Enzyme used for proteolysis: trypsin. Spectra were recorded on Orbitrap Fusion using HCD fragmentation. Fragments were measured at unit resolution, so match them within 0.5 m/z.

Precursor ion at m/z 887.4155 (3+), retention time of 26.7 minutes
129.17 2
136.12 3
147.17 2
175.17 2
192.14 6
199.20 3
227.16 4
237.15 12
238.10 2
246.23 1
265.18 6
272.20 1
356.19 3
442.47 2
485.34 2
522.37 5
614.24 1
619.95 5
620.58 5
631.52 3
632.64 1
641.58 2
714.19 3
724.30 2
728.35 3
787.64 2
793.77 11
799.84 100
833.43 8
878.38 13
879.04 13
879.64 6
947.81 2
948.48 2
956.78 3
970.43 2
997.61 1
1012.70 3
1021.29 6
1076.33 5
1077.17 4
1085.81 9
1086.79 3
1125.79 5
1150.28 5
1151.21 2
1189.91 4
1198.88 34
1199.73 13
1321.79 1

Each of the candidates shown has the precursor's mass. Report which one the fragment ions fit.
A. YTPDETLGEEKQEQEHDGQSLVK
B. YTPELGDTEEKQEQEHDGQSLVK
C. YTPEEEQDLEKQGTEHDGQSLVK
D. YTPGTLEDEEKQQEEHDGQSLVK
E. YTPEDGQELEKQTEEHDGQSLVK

The answer is C. Matching b and y ions: 10 for A, 11 for B, 14 for C, 10 for D and 10 for E.

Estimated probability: 99%
Fragment matches:
147.17 → y_1
246.23 → y_2
631.52 → y_6
714.19 → y_13++
956.78 → y_17++
1021.29 → y_18++
1085.81 → y_19++
1150.28 → y_20++
1198.88 → y_21++
799.84 → y_21+++
833.43 → y_22+++
265.18 → b_2
728.35 → y_7-H2O
237.15 → a_2
793.77 → y_21-H2O+++ or y_21-NH3+++
632.64 → y_6 isotope